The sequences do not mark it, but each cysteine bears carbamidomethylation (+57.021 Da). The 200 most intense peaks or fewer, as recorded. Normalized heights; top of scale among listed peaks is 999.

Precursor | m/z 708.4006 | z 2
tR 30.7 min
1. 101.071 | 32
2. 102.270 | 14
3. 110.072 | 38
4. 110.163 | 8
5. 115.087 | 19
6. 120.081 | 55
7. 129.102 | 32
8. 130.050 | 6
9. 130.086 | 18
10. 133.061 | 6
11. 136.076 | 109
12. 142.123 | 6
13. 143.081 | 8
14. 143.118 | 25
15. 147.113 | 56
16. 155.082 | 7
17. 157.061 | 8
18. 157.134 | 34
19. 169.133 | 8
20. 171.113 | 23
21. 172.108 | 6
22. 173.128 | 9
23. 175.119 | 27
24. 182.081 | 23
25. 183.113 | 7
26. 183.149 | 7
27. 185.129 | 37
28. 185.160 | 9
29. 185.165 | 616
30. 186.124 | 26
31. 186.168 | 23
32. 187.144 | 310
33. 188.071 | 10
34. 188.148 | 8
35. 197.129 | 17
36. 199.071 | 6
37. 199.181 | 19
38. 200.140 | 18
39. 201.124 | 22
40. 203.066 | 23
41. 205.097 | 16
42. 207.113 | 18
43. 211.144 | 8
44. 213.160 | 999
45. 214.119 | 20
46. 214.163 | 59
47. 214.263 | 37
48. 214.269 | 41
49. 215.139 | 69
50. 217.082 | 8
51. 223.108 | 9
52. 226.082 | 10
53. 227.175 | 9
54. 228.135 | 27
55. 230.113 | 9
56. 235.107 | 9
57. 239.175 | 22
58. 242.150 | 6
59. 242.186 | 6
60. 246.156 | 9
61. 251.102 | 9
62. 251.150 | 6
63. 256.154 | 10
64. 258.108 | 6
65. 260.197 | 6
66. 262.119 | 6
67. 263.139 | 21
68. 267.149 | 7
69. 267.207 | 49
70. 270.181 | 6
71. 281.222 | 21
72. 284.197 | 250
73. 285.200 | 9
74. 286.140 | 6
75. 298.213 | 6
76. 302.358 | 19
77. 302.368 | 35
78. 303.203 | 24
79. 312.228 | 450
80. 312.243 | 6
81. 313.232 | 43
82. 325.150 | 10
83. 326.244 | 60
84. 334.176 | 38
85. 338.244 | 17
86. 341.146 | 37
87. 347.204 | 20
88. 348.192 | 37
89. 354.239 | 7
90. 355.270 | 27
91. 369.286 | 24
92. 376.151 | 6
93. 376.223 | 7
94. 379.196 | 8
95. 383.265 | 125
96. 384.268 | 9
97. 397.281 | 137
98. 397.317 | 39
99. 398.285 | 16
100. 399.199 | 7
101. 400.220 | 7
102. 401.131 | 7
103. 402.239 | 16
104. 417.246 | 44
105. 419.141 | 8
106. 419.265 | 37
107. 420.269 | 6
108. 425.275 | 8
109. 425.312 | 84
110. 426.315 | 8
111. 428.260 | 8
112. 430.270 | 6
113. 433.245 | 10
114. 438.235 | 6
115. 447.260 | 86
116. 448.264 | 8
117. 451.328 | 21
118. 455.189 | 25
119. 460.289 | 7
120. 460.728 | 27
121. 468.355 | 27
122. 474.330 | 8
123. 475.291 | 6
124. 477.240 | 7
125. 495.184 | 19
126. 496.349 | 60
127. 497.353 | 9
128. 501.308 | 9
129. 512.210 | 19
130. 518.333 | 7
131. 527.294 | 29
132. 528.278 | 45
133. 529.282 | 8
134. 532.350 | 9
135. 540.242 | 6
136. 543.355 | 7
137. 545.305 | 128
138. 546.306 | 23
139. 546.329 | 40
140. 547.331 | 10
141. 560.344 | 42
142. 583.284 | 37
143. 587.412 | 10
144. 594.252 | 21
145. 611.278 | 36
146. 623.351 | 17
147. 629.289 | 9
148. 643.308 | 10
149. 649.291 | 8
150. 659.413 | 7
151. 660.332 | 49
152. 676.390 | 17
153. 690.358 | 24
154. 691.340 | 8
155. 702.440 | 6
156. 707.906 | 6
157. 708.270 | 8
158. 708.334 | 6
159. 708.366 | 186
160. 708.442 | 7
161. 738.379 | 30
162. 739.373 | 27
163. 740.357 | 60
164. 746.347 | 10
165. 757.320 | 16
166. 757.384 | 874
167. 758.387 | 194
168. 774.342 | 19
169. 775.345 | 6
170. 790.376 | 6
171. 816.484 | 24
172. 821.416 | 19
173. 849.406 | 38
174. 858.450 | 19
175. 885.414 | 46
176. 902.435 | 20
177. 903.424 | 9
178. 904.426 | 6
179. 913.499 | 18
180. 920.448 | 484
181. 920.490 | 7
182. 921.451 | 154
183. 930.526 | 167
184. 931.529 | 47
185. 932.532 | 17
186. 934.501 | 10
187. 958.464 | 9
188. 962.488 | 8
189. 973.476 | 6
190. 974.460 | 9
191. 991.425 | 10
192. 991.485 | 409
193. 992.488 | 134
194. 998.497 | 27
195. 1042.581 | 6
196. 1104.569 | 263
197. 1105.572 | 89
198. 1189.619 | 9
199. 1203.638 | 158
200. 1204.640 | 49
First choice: VIVLAYPDQNGVK (0.99)
Chemical formula: C65H106N16O19
Theoretical neutral mass: 1414.7820 Da
Precursor error: +3.3 ppm
Explained intensity: 70%
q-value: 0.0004
Protein: Enhanced entry protein EnhA (C3928_04245, A0A0C9NYS4)
Residues: 182-194
Organism: Legionella pneumophila
Ions assigned:
Q immonium	101.071
y1-H2O	129.102
y1-NH3	130.086
Y immonium	136.076
y1	147.113
int(LA-CO)	157.134
int(LA)	185.129
a2	185.165
a2 iso1	186.168
int(AY-CO)	207.113
b2	213.160
b2 iso1	214.163
int(AY)	235.107
int(VLA)	284.197
int(VLA) iso1	285.200
y3	303.203
b3	312.228
b3 iso1	313.232
int(IVL)	326.244
int(PDQ)	341.146
int(LAY)	348.192
int(YPD)	376.151
y7 2+	379.196
int(IVLA)	397.281
a4	397.317
int(IVLA) iso1	398.285
int(QNGV)	399.199
y4-NH3	400.220
y4	417.246
b4	425.312
b4 iso1	426.315
int(VLAY)	447.260
int(VLAY) iso1	448.264
int(PDQN)	455.189
y8 2+	460.728
a5	468.355
b5	496.349
b5 iso1	497.353
int(PDQNG)	512.210
y5-NH3	528.278
y5-NH3 iso1	529.282
y5	545.305
y5 iso1	546.306
int(PDQNGV)	611.278
y6-NH3	643.308
b6	659.413
y6	660.332
y7-NH3	740.357
y7	757.384
y7 iso1	758.387
y8-H2O	902.435
y8-NH3	903.424
y8-NH3 iso1	904.426
y8	920.448
y8 iso1	921.451
y9-H2O	973.476
y9-NH3	974.460
y9	991.485
y9 iso1	992.488
y10	1104.569
y10 iso1	1105.572
y11	1203.638
y11 iso1	1204.640

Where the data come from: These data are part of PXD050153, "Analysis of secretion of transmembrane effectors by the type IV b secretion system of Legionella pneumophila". The sample is from Legionella pneumophila. Peptides were generated by digestion with trypsin. Mass spectrometer: Q Exactive. Fragmentation method: HCD.